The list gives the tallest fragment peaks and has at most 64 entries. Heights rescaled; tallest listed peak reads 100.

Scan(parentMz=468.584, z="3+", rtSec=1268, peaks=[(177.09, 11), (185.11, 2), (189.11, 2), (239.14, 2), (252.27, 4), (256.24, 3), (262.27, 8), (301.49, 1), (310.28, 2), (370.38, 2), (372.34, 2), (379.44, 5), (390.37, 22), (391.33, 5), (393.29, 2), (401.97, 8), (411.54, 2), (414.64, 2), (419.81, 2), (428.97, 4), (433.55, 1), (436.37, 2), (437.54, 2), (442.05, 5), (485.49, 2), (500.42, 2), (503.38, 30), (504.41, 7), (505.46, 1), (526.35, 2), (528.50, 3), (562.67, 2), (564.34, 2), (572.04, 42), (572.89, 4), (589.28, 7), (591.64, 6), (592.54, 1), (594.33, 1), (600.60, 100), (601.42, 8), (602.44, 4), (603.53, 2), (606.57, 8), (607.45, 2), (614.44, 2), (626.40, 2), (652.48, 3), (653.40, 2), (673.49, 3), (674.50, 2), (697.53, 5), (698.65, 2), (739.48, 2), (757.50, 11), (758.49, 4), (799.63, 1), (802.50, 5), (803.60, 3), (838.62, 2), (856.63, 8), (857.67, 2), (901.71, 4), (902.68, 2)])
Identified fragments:
mz,ion
390.37,y3
503.38,y4
252.27,y4++
673.49,y6
528.50,y9++
600.60,y11++
901.71,b8
372.34,y3-H2O
177.09,a1
401.97,y7++ or b7++
572.04,y10++ or b10++
391.33,y3 M+1
504.41,y4 M+1
674.50,y6 M+1
902.68,b8 M+1
Leading candidate: (cam)-FGSRPEAVIQSR
Assignment confidence: leaning
Observed mass: 1402.730 Da

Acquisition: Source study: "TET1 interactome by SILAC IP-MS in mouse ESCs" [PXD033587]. Origin (species): Mus musculus. Conditions of this sample: material: embryonic stem cells; silac mix: empty vector IP (light) vs Tet1 FLAG IP (heavy). Proteolysis: trypsin. Acquisition: CID on LTQ Orbitrap Velos. Fragment masses are of low resolution, good to about 0.5 m/z.